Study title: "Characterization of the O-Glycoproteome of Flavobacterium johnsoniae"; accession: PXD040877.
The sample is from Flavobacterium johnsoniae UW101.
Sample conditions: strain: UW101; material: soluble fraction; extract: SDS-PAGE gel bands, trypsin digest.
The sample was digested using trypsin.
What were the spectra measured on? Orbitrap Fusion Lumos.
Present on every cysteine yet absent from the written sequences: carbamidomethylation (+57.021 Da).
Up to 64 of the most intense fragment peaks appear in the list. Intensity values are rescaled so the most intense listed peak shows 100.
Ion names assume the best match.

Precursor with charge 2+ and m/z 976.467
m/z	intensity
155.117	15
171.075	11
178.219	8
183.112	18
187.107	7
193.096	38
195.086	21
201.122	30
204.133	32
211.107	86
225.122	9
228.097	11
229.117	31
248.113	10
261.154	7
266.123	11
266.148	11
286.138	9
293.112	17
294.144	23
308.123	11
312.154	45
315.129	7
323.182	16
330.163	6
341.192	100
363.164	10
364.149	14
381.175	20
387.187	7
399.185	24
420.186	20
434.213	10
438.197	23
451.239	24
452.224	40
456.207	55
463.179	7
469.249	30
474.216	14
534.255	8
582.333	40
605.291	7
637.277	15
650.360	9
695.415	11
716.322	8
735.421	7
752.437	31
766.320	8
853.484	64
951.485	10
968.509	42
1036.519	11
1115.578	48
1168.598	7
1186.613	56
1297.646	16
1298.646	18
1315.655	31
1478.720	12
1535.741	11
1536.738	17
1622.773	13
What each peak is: y2 at 204.133, y3 at 341.192, y4 at 469.249, y5 at 582.333, y6 at 695.415, y7 at 752.437, y8 at 853.484, y9 at 968.509, y10 at 1115.578, y11 at 1186.613, y12 at 1315.655, y13 at 1478.720, y14 at 1535.741, y15 at 1622.773, b2 at 229.117, b3 at 330.163, b5 at 474.216, b6 at 637.277, b7 at 766.320, y2-17 at 187.107, y3-18 at 323.182, y4-18 at 451.239, y4-17 at 452.224, y9-17 at 951.485, y11-18 at 1168.598, y12-18 at 1297.646, b2-18 at 211.107, b3-18 at 312.154, b4-18 at 399.185, b5-18 at 456.207, a2 at 201.122, int HG at 195.086, int QH at 266.123, int YE at 293.112, int SGY at 308.123, int YEA at 364.149, int DTGL at 387.187, int EAFD at 463.179, y12-18 isotope at 1298.646, y14 isotope at 1536.738
ID: [+42.0106]-VSTSGYEAFDTGLLQHGK
Conf.: highly likely, 90%
Alternative assignments: nothing close
Modifications: acetylation on the N-terminus
Formula: C86H130N22O30
Share of listed intensity explained: 78%
Bond coverage: 15 of 17
Source protein: 3-hydroxyacyl-CoA dehydrogenase, NAD-binding (Fjoh_4753, A5FAL7)
Species: Flavobacterium johnsoniae
Residues whose order the peaks leave open: V1-S2, G17-K18